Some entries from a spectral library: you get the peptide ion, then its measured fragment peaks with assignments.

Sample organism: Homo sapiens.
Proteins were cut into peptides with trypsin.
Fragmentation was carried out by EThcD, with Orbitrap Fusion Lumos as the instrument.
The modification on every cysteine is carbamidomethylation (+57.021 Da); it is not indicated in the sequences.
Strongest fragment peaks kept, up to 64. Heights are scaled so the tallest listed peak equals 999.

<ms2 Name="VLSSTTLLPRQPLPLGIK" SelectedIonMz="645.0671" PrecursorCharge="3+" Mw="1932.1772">
<moz>178.311 185.165 213.159 244.178 302.207 371.229 504.290 505.297 559.857 581.366 606.345 624.420 639.062 715.957 719.429 723.463 765.977 766.481 773.985 774.487 791.503 809.492 809.996 817.496 824.977 845.776 846.516 849.531 853.512 854.014 860.452 861.018 888.528 902.051 902.555 909.552 929.565 931.054 1005.634 1085.666 1121.586 1215.768 1268.167 1276.674 1281.663 1282.163 1288.695 1289.703 1290.173 1290.679 1310.776 1328.851 1429.894 1430.904 1520.912 1521.916 1531.952 1618.983 1632.987 1633.995 1691.017 1706.016 1804.101 1819.099</moz>
<int>418 133 265 97 172 172 93 111 97 481 388 134 196 315 389 106 124 296 116 131 83 121 223 98 97 82 120 465 118 176 380 717 81 75 798 102 287 165 173 646 75 239 124 89 90 214 83 280 290 999 611 263 89 381 267 286 176 220 184 221 355 276 448 258</int>
<ann>"" "a2" "b2" "z2" "z3+H" "" "c5-H" "c5" "y10++" "" "c6" "z6" "parent-H2O+++" "" "c7" "y13++" "z14++" "" "y14++" "y14++ isotope" "" "z15++" "z15++ isotope" "y15++" "" "" "" "z8" "" "" "" "y16++" "" "" "c17++" "z17++" "c9" "" "z9" "c10" "" "z11" "" "" "" "" "" "" "" "" "c12" "z12" "z13" "z13+H" "c14" "c14 isotope" "z14+H" "z15+H" "c15-H" "y15" "c16" "z16+H" "c17" "z17+H"</ann>
</ms2>
Estimated confidence: near certain, 99%

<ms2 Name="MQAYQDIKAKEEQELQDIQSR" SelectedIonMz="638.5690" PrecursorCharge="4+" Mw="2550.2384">
<moz>175.118 178.309 178.316 246.090 251.067 288.203 299.207 477.305 504.176 554.333 597.818 601.403 602.237 620.249 629.825 630.323 662.341 672.440 726.862 757.469 758.477 773.488 787.396 790.889 825.411 831.413 855.412 855.913 886.512 891.407 902.532 929.429 949.460 949.947 953.603 957.458 957.521 958.442 959.009 959.505 972.488 975.984 976.485 989.461 1015.555 1021.512 1031.574 1100.546 1102.549 1103.550 1129.596 1138.568 1139.070 1147.594 1154.571 1197.586 1198.086 1221.590 1232.644 1234.638 1246.621 1358.635 1359.636 1915.030</moz>
<int>154 633 457 174 197 167 367 298 242 167 157 294 223 427 336 432 161 372 166 161 952 312 249 151 208 183 143 185 999 140 221 167 161 158 245 234 156 170 151 213 146 196 408 142 708 151 336 138 168 176 386 231 362 211 218 184 321 142 316 322 208 146 155 173</int>
<ann>"y1" "" "" "" "" "" "" "" "" "" "c10++" "" "" "" "" "" "c11++" "" "c12++" "" "" "" "y13++" "c13++" "" "" "c14++" "c14++ isotope" "" "" "" "" "" "" "" "" "" "" "" "" "z8" "c16++" "c16++ isotope" "" "" "z17++" "" "z9" "y18-NH3++" "" "" "z19++" "z19++ isotope" "" "" "c20++" "c20++ isotope" "" "" "" "" "z11" "z11+H" ""</ann>
</ms2>
Estimated confidence: near certain, 99%

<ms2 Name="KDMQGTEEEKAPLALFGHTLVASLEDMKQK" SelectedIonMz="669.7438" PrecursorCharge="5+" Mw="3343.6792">
<moz>178.313 387.248 392.196 418.212 518.287 577.276 589.325 597.277 601.807 616.300 633.315 634.322 652.320 678.323 681.322 737.864 761.087 773.382 807.366 816.402 819.167 844.434 847.116 847.451 879.448 890.463 895.470 900.975 905.134 929.487 936.494 943.479 948.160 948.494 985.506 987.160 991.181 993.036 1029.188 1029.521 1051.022 1065.451 1067.863 1072.540 1077.082 1193.118 1270.674 1293.678 1335.696 1343.203 1357.196 1414.714 1422.237 1478.258 1480.244 1543.779 1609.312 1801.948</moz>
<int>374 77 215 116 79 73 75 128 130 155 160 256 74 149 194 223 80 999 387 128 99 136 140 242 175 102 131 555 270 126 152 118 78 227 164 109 93 122 81 191 131 175 80 330 94 121 179 72 101 97 309 123 79 163 154 169 80 142</int>
<ann>"" "z3" "c3" "" "z4" "c5" "" "c10++" "" "" "z5" "z5+H" "" "c6" "c12++" "c13++" "z21+++" "c14++" "c7" "" "" "z15++" "z23+++" "z23+++ isotope" "" "" "y24+++" "z16++" "c25+++" "" "z17++" "c26+++" "y26+++" "y26+++ isotope" "z27+++" "c27+++" "" "z18++" "z28+++" "z28+++ isotope" "c19++" "c9" "" "c29+++" "z20++" "" "" "" "" "" "c25++" "c26++" "" "" "c27++" "" "" "z16+H"</ann>
</ms2>
Estimated confidence: near certain, 99%

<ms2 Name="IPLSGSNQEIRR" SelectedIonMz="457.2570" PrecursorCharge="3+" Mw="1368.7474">
<moz>175.119 178.310 201.123 226.118 229.118 251.068 285.671 316.139 326.134 341.254 343.185 345.224 348.191 369.177 392.668 393.211 402.211 418.230 419.562 421.209 428.286 439.178 448.184 448.235 480.209 485.308 498.315 508.222 547.272 550.776 551.245 557.328 559.320 570.336 572.340 580.313 625.354 628.839 648.320 697.378 721.352 769.336 785.415 786.361 799.429 814.442 840.433 854.460 855.342 860.423 871.452 886.474 888.461 896.472 897.455 913.474 914.481 916.450 943.483 1030.514 1056.568 1144.606 1212.669 1311.713</moz>
<int>69 92 39 44 62 30 230 36 75 48 80 173 35 30 69 563 30 60 94 30 44 77 37 145 30 134 55 40 57 61 52 89 95 126 184 41 168 34 46 31 39 37 53 30 157 161 49 97 63 30 50 140 44 50 589 200 999 126 74 80 103 41 184 50</int>
<ann>"y1" "" "" "" "" "" "" "" "" "c3" "" "" "" "" "" "" "" "" "y11+++" "" "c4" "" "" "" "" "c5" "" "" "" "" "" "z4" "" "" "c6" "y10++" "" "y11++" "" "" "" "" "" "" "z6" "c8" "" "" "" "" "" "" "" "" "" "" "" "" "c9" "z9" "c10" "z10+H" "c11" ""</ann>
</ms2>
Estimated confidence: near certain, 99%

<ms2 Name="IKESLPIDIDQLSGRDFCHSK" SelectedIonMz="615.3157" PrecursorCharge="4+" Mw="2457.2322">
<moz>167.118 178.310 251.068 425.215 452.214 475.288 580.251 598.261 603.627 609.632 620.362 649.315 705.861 749.376 749.875 768.884 772.393 796.426 796.930 800.413 822.908 823.413 827.392 841.973 847.425 850.419 850.920 857.428 858.413 862.361 862.865 868.928 891.419 893.430 899.486 899.986 913.973 914.941 921.971 922.474 922.951 955.487 973.021 992.986 1003.566 1019.515 1025.188 1036.502 1053.038 1053.538 1121.568 1127.538 1141.647 1165.081 1200.609 1232.660 1299.585 1382.791 1394.689 1395.693 1829.882 1844.926 1845.913 1846.905</moz>
<int>277 999 180 125 269 164 181 355 330 228 127 310 129 184 257 132 154 170 201 130 156 212 168 159 125 218 253 187 241 177 606 137 191 261 129 165 193 626 253 435 564 419 181 167 126 271 126 303 180 268 233 231 139 181 177 153 217 180 250 269 249 160 207 287</int>
<ann>"" "" "" "" "" "c4" "" "" "" "" "" "" "" "" "" "" "" "" "" "" "" "" "" "c15++" "" "" "" "" "" "" "" "" "" "" "c16++" "c16++ isotope" "" "" "" "" "" "" "c17++" "z17++" "" "" "" "z18++" "c18++" "c18++ isotope" "c19++" "" "c10" "c20++" "" "" "" "c12" "" "" "" "" "" ""</ann>
</ms2>
Estimated confidence: near certain, 99%